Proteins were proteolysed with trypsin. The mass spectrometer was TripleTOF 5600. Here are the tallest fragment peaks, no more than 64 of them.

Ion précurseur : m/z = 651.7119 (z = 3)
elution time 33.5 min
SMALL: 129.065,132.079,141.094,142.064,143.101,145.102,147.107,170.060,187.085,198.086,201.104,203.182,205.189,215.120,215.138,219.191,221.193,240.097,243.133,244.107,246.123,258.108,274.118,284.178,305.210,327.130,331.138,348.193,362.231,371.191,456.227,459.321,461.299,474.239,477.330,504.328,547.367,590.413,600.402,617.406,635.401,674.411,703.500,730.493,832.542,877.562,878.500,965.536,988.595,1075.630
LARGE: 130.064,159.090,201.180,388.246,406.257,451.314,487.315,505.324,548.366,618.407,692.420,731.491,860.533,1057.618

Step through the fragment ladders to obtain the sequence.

Charge 3+ and m/z 651.7119 put the neutral mass of the precursor at 1952.114 Da.

Start at 19.018 (water plus a proton) and follow the y series from the C-terminus:
y1 451.314: +432.296 = K(+304.21)
y2 548.366: +97.052 = P
y3 635.401: +87.035 = S
y4 692.420: +57.019 = G
y5 878.500: +186.080 = W
y6 965.536: +87.036 = S
Subtract the last y ion from the whole peptide (MH+): 987.59 = a gap of unknown composition

With a proton (1.007) as the starting point, the b ladder from the N-terminus reads:
b1 406.257: +405.250 = T with the terminal +304.21
b2 505.324: +99.067 = V
b3 618.407: +113.083 = L/I
b4 731.491: +113.084 = L/I
b5 860.533: +129.042 = E
b6 988.595: +128.062 = Q
b7 1075.630: +87.035 = S

The peptide comes out as [iTRAQ8plex]-TVIIEQSWGSPK[iTRAQ8plex], calculated mass 1952.119 Da. The steps do not tell L from I, so the letters chosen there are not shown by the ladders.

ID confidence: high, 99%
Peak annotations:
159.090: imm(W)
215.138: internal IE-CO
240.097: internal EQ-H2O
243.133: internal IE
244.107: internal WG
246.123: internal SW-CO
258.108: internal EQ
274.118: internal SW
305.210: whole tag
331.138: internal SWG
371.191: internal IEQ
406.257: b1
451.314: y1
477.330: a2
487.315: b2-H2O
505.324: b2
548.366: y2
590.413: a3
600.402: b3-H2O
618.407: b3
635.401: y3
674.411: y4-H2O
692.420: y4
703.500: a4
731.491: b4
832.542: a5
860.533: b5
878.500: y5
965.536: y6
988.595: b6
1057.618: b7-H2O
1075.630: b7